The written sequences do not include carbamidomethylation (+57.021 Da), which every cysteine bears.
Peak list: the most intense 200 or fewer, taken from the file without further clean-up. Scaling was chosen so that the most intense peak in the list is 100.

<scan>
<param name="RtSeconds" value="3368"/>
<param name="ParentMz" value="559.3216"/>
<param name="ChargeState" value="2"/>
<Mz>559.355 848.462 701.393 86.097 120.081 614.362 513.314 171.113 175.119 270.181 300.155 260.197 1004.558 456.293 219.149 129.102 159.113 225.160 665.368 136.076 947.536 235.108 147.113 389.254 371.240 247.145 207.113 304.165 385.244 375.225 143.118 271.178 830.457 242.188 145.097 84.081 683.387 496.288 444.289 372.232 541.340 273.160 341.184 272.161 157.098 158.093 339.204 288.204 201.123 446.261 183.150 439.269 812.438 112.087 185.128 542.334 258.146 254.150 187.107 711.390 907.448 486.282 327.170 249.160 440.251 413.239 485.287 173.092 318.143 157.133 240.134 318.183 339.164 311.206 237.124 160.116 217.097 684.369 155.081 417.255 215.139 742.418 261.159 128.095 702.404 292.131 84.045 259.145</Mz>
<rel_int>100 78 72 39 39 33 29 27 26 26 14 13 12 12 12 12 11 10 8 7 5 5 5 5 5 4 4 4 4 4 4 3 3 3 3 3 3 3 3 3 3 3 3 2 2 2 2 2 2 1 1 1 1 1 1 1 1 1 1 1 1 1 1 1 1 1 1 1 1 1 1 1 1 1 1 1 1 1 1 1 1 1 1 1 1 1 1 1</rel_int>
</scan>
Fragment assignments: imm(L/I) = 86.097, imm(R-NH3) = 112.087, imm(F) = 120.081, int. GV-CO = 129.102, a2+ = 143.118, int. GP = 155.081, int. GV = 157.098, int. AI-CO = 157.133, y1-NH3+ = 158.093, b2+ = 171.113, y1+ = 175.119, int. AI = 185.128, int. FS-CO = 207.113, int. FS-H2O = 217.097, int. VF-CO = 219.149, int. FS = 235.108, a3+ = 242.188, int. VF = 247.145, b3+ = 270.181, y2-NH3+ = 271.178, y2+ = 288.204, int. GVF = 304.165, int. GPAI = 339.204, y4-NH3+ = 439.269, y4+ = 456.293, y5-NH3+ = 496.288, y5+ = 513.314, y6+ = 614.362, y7-H2O+ = 683.387, y7-NH3+ = 684.369, y7+ = 701.393, y8+ = 848.462, y9+ = 947.536, y10+ = 1004.558
Possible peptides:
1) LGVFSTGPAIR, probability 99%
Mods: none
Formula: C51H84N14O14
Calculated mass: 1116.6291 Da
Error: -0.4 ppm
Cleavages seen: 9 of 10
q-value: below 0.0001

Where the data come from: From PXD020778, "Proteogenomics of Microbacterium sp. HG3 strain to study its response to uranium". Biological source: Microbacterium sp. Recorded for this sample: strain: HG3. Cleaved with trypsin. Acquisition instrument: Q Exactive HF.